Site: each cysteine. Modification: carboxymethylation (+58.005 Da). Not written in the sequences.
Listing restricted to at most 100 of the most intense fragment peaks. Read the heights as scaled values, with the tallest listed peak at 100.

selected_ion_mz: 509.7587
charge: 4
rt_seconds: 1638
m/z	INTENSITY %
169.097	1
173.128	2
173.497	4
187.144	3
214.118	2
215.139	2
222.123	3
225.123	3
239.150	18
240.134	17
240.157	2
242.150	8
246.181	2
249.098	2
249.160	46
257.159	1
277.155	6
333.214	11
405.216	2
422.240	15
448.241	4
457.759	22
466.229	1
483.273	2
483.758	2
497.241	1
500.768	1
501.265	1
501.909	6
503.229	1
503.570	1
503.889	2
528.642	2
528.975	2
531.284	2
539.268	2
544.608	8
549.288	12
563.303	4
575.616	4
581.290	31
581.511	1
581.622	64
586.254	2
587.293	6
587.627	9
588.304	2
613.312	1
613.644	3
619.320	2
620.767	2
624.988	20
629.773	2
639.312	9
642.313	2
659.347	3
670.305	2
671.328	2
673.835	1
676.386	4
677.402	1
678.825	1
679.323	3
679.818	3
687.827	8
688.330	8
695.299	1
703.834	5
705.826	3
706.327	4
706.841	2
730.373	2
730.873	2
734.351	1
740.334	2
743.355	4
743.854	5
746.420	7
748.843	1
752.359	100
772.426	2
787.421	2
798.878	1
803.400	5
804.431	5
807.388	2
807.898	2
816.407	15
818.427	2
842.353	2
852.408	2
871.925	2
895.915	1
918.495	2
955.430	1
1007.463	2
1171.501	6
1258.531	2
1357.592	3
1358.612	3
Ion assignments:
mz,ion
246.181,y2
333.214,y3
448.241,y4
549.288,y5
1007.463,y9
639.312,y11²⁺
703.834,y12²⁺
752.359,y13²⁺
501.909,y13³⁺
816.407,y14²⁺
544.608,y14³⁺
587.293,y15³⁺
624.988,y16³⁺
277.155,b2
405.216,b3
687.827,b11²⁺
852.408,b14²⁺
895.915,b15²⁺
743.355,y13-H2O²⁺
807.898,y14-NH3²⁺
871.925,y15-NH3²⁺
678.825,b11-H2O²⁺
249.160,a2
187.144,internal IT-CO
215.139,internal IT
242.150,internal IQ
257.159,internal QK
587.627,y15³⁺ iso1
688.330,b11²⁺ iso1
743.854,y13-H2O²⁺ iso1
Likeliest peptide: YIQKPENRPCSITDSVK (confident)
PTMs: only the fixed ones
Elemental formula: C87H142N24O30S
Theoretical neutral mass: 2035.0044 Da
Mass error: +0.6 ppm
Explained intensity: 50%
Neutral mass: 2035.006 Da

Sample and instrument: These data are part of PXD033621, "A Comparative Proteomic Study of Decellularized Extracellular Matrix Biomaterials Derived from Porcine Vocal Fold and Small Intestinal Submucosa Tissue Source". The sample originates from Sus scrofa. Recorded for this sample: material: vocal fold; treatment: native (not decellularized). Protease used: trypsin. The instrument in this experiment was Orbitrap Fusion.